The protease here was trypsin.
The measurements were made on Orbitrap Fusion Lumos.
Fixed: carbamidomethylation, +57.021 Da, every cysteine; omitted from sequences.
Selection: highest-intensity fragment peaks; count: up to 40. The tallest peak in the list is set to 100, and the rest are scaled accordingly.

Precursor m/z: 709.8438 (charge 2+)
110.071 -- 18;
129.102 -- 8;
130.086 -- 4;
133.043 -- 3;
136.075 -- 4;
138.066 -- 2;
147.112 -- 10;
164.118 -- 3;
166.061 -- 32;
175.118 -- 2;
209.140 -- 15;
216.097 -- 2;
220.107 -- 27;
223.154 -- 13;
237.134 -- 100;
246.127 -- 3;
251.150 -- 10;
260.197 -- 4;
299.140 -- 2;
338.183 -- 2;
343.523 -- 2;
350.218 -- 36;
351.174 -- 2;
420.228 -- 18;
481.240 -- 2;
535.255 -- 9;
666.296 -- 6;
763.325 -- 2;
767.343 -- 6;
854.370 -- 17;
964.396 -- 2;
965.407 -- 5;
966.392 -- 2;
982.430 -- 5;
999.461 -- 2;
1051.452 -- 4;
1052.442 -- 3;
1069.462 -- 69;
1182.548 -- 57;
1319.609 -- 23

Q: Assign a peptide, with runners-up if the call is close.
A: VHISQSTMDCLK
Probability correct: 0.99

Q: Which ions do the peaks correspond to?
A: 237.134 b2 | 1069.462 y9 | 1182.548 y10 | 350.218 b3 | 1319.609 y11 | 110.071 imm H | 420.228 y3 | 854.370 y7 | 209.140 a2 | 223.154 HI-CO internal | 147.112 y1 | 251.150 HI internal | 535.255 y4 | 129.102 y1-H2O | 666.296 y5 | 767.343 y6 | 965.407 y8-NH3 | 982.430 y8 | 130.086 y1-NH3 | 260.197 y2 | 1051.452 y9-H2O | 133.043 imm C(cam) | 1052.442 y9-NH3 | 216.097 SQ internal | 999.461 b9 | 338.183 HIS internal

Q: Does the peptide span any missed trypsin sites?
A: None.

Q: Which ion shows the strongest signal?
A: You are looking at b2 at m/z 237.134, which corresponds to the first 2 residues (VH), charge 1+.

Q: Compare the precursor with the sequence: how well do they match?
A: The calculated m/z equals 709.8420; accordingly, the error equals +2.6 ppm.

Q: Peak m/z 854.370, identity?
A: m/z 854.370 is due to y7, that is, the last 7 residues (STMDCLK), charge 1+.